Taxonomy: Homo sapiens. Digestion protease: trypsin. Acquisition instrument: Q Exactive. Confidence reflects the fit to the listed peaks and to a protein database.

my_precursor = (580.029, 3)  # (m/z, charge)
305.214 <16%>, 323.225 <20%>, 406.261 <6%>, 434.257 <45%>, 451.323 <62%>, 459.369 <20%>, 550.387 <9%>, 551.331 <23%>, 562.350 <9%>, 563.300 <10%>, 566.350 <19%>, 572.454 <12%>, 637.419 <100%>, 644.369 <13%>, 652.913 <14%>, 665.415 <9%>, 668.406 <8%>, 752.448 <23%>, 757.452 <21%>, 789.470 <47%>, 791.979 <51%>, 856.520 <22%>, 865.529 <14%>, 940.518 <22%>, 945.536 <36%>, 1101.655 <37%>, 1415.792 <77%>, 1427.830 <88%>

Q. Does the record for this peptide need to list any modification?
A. Yes. Present: a TMTpro tag on the N-terminus and a TMTpro tag on K10.

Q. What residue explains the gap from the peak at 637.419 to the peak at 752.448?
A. A residue mass of 115.027, that of aspartate (D), matches the observed gap of 115.029.

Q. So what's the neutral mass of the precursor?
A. Subtract 1.00728 from the m/z and multiply the result by 3: 1737.065 Da.

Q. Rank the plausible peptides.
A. [TMTpro]-EARLVLDSVK[TMTpro]
Certainty: very high
Alternative assignments: none close

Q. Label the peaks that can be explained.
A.
451.323,y1
550.387,y2
637.419,y3
752.448,y4
865.529,y5
652.913,y9^2
434.257,b1
1101.655,b7
551.331,b7^2
644.369,b3-17
757.452,b4-17
856.520,b5-17
406.261,a1
305.214,cleaved tag

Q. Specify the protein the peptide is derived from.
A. Tubulin-specific chaperone A (TBCA, O75347), residues 96 to 105.

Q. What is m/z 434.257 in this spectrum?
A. You are looking at b1 at m/z 434.257, which corresponds to the first residue (E), charge 1+.